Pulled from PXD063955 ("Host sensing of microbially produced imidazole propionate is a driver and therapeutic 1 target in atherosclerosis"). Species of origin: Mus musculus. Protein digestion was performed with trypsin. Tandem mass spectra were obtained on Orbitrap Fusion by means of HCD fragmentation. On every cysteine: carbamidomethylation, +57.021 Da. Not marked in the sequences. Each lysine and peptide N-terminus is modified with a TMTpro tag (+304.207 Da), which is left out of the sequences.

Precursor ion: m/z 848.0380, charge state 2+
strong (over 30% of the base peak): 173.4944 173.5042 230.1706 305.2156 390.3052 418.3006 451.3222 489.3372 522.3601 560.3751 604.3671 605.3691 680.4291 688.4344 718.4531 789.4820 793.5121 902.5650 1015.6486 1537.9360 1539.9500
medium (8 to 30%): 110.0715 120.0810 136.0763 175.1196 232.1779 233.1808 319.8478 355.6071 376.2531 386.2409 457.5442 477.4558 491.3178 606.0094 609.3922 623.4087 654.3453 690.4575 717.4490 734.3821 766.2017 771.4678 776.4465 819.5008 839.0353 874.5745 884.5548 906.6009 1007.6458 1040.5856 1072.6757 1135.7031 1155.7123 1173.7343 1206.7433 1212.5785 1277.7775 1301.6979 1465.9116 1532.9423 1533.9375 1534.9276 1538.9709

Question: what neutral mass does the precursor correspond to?
By the relation M = (m/z − 1.00728) × 2, M is 1694.061 Da.

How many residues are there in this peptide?
11 amino acid residues.

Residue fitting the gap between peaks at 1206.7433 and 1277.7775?
For a gap of 71.0342, the match is alanine (A), with residue mass 71.0371.

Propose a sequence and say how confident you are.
{"IAAQTLLGTAK": 0.99}

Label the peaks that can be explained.
whole tag (305.2156); a1+ (390.3052); b1+ (418.3006); y1+ (451.3222); b2+ (489.3372); y2+ (522.3601); b3+ (560.3751); y3+ (623.4087); y4+ (680.4291); b4+ (688.4344); b5-H2O+ (771.4678); b5+ (789.4820); y5+ (793.5121); prec-H2O++ (839.0353); a6+ (874.5745); b6-H2O+ (884.5548); b6+ (902.5650); y6+ (906.6009); y7+ (1007.6458); b7+ (1015.6486); b8+ (1072.6757); y8+ (1135.7031); b9-H2O+ (1155.7123); y9+ (1206.7433); y10+ (1277.7775)

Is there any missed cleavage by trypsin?
No missed cleavages.

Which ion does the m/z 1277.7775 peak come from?
Ion: y10+. m/z: 1277.7775. Corresponds to the last 10 residues (AAQTLLGTAK), charge 1+.